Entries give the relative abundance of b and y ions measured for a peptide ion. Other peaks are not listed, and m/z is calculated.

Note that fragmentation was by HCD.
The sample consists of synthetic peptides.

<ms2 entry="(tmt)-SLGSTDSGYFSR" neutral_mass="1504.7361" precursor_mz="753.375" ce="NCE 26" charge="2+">
<mzs>175.119 262.151 317.202 409.219 430.286 487.308 572.283 574.340 629.304 675.387 716.336 790.414 831.363 877.446 932.411 934.468 1019.443 1076.464 1097.531 1189.548 1244.600 1331.632</mzs>
<intensities>15 2 19 3 16 7 1 5 3 3 100 87 3 5 4 13 4 16 16 11 8 7</intensities>
<annotation>"y1" "y2" "b1" "y3" "b2" "b3" "y4" "b4" "y5" "b5" "y6" "b6" "y7" "b7" "y8" "b8" "y9" "y10" "b9" "y11" "b10" "b11"</annotation>
</ms2>

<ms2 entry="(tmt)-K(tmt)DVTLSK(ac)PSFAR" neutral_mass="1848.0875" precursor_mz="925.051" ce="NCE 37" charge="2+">
<mzs>175.119 551.847 577.309 587.428 636.900 702.455 747.415 801.523 834.447 902.571 1015.655 1048.579 1102.687 1147.647 1262.674 1272.793</mzs>
<intensities>76 17 57 26 44 100 20 17 22 38 32 18 25 74 30 18</intensities>
<annotation>"y1" "b6^2" "y5" "b1" "b7^2" "b2" "y6" "b3" "y7" "b4" "b5" "y9" "b6" "y10" "y11" "b7"</annotation>
</ms2>

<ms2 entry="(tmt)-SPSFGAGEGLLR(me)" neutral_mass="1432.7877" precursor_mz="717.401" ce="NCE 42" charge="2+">
<mzs>189.135 302.219 317.202 415.303 472.324 501.287 559.304 601.367 648.355 658.388 705.377 729.425 776.414 786.447 833.435 933.515 962.478 1019.500 1020.547 1117.600 1132.584 1245.668</mzs>
<intensities>100 5 77 2 31 12 1 2 8 5 16 4 11 12 9 7 8 20 12 24 5 2</intensities>
<annotation>"y1" "y2" "b1" "y3" "y4" "b3" "y11^2" "y5" "b4" "y6" "b5" "y7" "b6" "y8" "b7" "y9" "b8" "b9" "y10" "y11" "b10" "b11"</annotation>
</ms2>

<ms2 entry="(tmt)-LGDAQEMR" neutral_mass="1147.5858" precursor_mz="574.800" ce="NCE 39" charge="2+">
<mzs>175.119 306.159 343.254 400.276 435.202 515.303 563.261 586.340 634.298 714.398 749.325 806.346 843.441</mzs>
<intensities>56 100 22 9 3 93 3 34 90 48 4 28 56</intensities>
<annotation>"y1" "y2" "b1" "b2" "y3" "b3" "y4" "b4" "y5" "b5" "y6" "y7" "b6"</annotation>
</ms2>

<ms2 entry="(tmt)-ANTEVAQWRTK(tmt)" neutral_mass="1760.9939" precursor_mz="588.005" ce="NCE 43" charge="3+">
<mzs>301.207 317.216 376.276 410.256 415.250 474.285 477.323 509.803 516.298 559.338 623.859 633.424 643.346 645.341 674.383 693.870 731.404 744.409 815.446 819.504 943.505 947.562 1018.600 1117.668 1129.584 1246.711 1347.758</mzs>
<intensities>38 4 51 8 30 3 70 6 36 21 5 4 8 100 6 1 13 36 24 6 13 4 11 5 2 3 1</intensities>
<annotation>"b1" "y3^2" "y1" "y4^2" "b2" "y5^2" "y2" "y6^2" "b3" "y7^2" "y8^2" "y3" "b9^2" "b4" "y9^2" "b10^2" "y10^2" "b5" "b6" "y4" "b7" "y5" "y6" "y7" "b8" "y8" "y9"</annotation>
</ms2>

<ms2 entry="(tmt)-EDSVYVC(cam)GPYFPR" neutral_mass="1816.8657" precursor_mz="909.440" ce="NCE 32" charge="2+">
<mzs>175.119 272.172 359.213 419.240 474.240 561.272 660.340 679.356 736.378 823.404 896.408 922.472 995.477 1082.503 1139.524 1158.540 1257.609 1344.641 1399.640 1459.667 1546.708</mzs>
<intensities>13 26 36 12 100 32 49 12 22 55 37 49 25 27 35 49 29 78 18 32 11</intensities>
<annotation>"y1" "y2" "b1" "y3" "b2" "b3" "b4" "y5" "y6" "b5" "y7" "b6" "y8" "b7" "b8" "y9" "y10" "y11" "b10" "y12" "b11"</annotation>
</ms2>

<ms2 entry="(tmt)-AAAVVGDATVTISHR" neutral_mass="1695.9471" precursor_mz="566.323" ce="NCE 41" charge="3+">
<mzs>175.119 301.207 307.174 312.178 372.244 399.210 443.282 512.294 542.350 613.342 641.418 698.440 712.410 813.458 884.495 985.552 999.522 1056.543</mzs>
<intensities>29 11 1 5 21 16 78 13 100 39 17 6 16 34 10 1 2 6</intensities>
<annotation>"y1" "b1" "y5^2" "y2" "b2" "y3" "b3" "y4" "b4" "y5" "b5" "b6" "y6" "y7" "y8" "b9" "y9" "y10"</annotation>
</ms2>

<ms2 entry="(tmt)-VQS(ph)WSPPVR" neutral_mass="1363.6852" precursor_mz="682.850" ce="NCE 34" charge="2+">
<mzs>175.119 274.187 329.239 371.240 457.297 468.293 555.325 741.404 897.407 1190.581</mzs>
<intensities>42 2 38 6 21 100 15 22 5 1</intensities>
<annotation>"y1" "y2" "b1" "y3" "b2" "y4" "y5" "y6" "b5" "b8"</annotation>
</ms2>

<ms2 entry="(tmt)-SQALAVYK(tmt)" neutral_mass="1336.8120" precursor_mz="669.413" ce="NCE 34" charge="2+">
<mzs>317.202 376.276 445.261 516.298 539.339 629.382 638.407 700.419 709.445 799.488 822.529 893.566 962.551 1021.624</mzs>
<intensities>45 59 50 74 100 76 61 100 88 90 49 44 34 25</intensities>
<annotation>"b1" "y1" "b2" "b3" "y2" "b4" "y3" "b5" "y4" "b6" "y5" "y6" "b7" "y7"</annotation>
</ms2>

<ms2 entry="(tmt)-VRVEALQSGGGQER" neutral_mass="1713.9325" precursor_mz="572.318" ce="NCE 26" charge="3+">
<mzs>175.119 243.174 292.708 302.146 304.162 345.662 357.229 392.748 409.691 432.220 449.290 466.233 489.242 513.319 546.263 556.835 585.346 603.284 613.856 642.367 690.317 693.858 706.396 770.918 784.488 818.375 897.572 931.459 1002.496 1025.630</mzs>
<intensities>65 4 2 3 14 9 40 17 8 3 34 5 6 100 16 46 24 46 19 16 87 3 40 91 4 27 8 8 12 6</intensities>
<annotation>"y1" "b2^2" "b3^2" "y6^2" "y2" "y7^2" "b4^2" "b5^2" "y8^2" "y3" "b6^2" "y9^2" "y4" "b7^2" "y5" "b8^2" "b9^2" "y6" "b10^2" "b11^2" "y7" "y13^2" "b12^2" "b13^2" "b5" "y8" "b6" "y9" "y10" "b7"</annotation>
</ms2>

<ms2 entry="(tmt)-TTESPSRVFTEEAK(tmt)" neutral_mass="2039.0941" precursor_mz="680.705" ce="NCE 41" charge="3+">
<mzs>331.218 376.276 432.266 447.313 494.767 544.301 561.308 576.355 604.845 617.835 648.340 696.888 705.398 732.880 740.404 745.393 797.402 804.925 806.446 832.425 832.920 855.449 953.514 1052.583</mzs>
<intensities>37 58 23 67 16 4 71 44 3 3 100 10 27 11 18 2 15 2 35 18 6 8 36 15</intensities>
<annotation>"b1" "y1" "b2" "y2" "b7^2" "b8^2" "b3" "y3" "y8^2" "b9^2" "b4" "y10^2" "y4" "b11^2" "y11^2" "b5" "b12^2" "y12^2" "y5" "b6" "b13^2" "y13^2" "y6" "y7"</annotation>
</ms2>

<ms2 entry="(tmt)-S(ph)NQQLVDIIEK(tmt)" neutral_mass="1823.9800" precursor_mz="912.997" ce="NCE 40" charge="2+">
<mzs>376.276 397.169 505.318 511.211 618.402 639.270 731.486 767.329 846.513 880.413 945.582 1058.666 1094.508 1186.724 1428.826</mzs>
<intensities>100 14 62 3 43 9 55 11 34 6 22 15 7 4 3</intensities>
<annotation>"y1" "b1" "y2" "b2" "y3" "b3" "y4" "b4" "y5" "b5" "y6" "y7" "b7" "y8" "y10"</annotation>
</ms2>